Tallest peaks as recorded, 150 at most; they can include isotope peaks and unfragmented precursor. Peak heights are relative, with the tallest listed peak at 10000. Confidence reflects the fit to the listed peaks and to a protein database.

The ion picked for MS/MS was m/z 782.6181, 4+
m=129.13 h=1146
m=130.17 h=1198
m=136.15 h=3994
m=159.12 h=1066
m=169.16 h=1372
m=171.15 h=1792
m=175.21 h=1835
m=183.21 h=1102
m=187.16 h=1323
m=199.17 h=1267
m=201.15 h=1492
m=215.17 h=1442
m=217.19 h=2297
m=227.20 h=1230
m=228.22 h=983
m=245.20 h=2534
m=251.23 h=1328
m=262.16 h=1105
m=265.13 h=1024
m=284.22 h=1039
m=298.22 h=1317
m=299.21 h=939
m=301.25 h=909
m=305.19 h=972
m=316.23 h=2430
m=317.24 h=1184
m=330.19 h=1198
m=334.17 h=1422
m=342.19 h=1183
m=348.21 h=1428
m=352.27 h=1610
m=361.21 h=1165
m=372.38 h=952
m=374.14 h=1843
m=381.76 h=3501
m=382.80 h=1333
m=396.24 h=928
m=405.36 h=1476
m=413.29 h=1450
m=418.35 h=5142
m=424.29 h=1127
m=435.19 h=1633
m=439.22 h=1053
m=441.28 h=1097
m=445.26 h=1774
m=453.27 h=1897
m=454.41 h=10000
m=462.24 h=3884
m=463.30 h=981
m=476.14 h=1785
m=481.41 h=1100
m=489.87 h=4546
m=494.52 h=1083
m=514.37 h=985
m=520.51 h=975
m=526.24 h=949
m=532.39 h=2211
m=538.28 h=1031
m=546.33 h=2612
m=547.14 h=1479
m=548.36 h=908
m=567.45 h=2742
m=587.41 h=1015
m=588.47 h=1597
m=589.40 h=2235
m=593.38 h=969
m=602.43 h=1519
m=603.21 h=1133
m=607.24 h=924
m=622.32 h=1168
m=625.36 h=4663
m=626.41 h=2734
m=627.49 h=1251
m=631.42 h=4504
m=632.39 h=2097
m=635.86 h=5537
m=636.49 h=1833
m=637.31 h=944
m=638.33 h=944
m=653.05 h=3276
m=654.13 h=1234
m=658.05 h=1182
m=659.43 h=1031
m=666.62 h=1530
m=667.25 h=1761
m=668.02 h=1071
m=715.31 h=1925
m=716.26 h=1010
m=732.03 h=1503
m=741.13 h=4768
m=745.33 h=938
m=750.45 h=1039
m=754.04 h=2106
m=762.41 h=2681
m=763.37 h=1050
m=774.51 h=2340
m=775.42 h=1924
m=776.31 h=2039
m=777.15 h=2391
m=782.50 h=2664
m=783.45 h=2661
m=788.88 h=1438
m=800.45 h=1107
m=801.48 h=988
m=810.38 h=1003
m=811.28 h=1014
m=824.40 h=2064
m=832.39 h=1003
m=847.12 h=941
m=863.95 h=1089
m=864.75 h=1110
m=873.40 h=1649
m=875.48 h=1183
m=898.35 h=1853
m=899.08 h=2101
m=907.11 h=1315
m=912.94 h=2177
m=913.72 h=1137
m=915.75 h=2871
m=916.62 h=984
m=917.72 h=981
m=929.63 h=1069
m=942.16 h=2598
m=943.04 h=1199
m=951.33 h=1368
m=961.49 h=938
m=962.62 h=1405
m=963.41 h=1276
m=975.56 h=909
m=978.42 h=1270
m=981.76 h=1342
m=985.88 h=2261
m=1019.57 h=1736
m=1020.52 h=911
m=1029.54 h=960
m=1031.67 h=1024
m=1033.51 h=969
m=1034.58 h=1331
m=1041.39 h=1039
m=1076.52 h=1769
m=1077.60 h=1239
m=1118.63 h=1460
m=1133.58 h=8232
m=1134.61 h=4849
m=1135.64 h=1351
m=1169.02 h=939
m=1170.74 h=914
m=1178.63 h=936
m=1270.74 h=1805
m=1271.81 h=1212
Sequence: MMS[Phospho]FGSADALLGAPFAPLHGGGSLHYSLSR
Estimated confidence: low, 60%
Other candidates: MMSFGS[Phospho]ADALLGAPFAPLHGGGSLHYSLSR, very low, 35%
Fragment matches under the best match: 175.21 -> y1 +R, 262.16 -> y2 +S, 462.24 -> y4 +SL, 625.36 -> y5 +Y, 762.41 -> y6 +H, 381.76 -> y6^2, 875.48 -> y7 +L, 1019.57 -> y9 +GS, 1076.52 -> y10 +G, 1133.58 -> y11 +G, 1270.74 -> y12 +H, 635.86 -> y12^2, 454.41 -> b8^2, 978.42 -> b9 +A, 489.87 -> b9^2, 631.42 -> b12^2 +LLG, 788.88 -> b15^2 +APF, 929.63 -> b18^2 +APL, 741.13 -> y14^2 or y22^3, 962.62 -> y8 or y19^2, 136.15 -> imm. Y, 463.30 -> y4+i, 763.37 -> y6+i, 1020.52 -> y9+i, 1077.60 -> y10+i, 1134.61 -> y11+i, 1271.81 -> y12+i

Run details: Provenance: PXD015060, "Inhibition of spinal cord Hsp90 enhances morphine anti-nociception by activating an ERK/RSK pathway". Material from Mus musculus was analysed. Conditions of this sample: material: spinal cord lysate; extract: SDS-PAGE gel slice, in-gel trypsin digest. Recorded on Orbitrap Fusion Lumos. Fragments were measured at unit resolution, so match them within 0.5 m/z.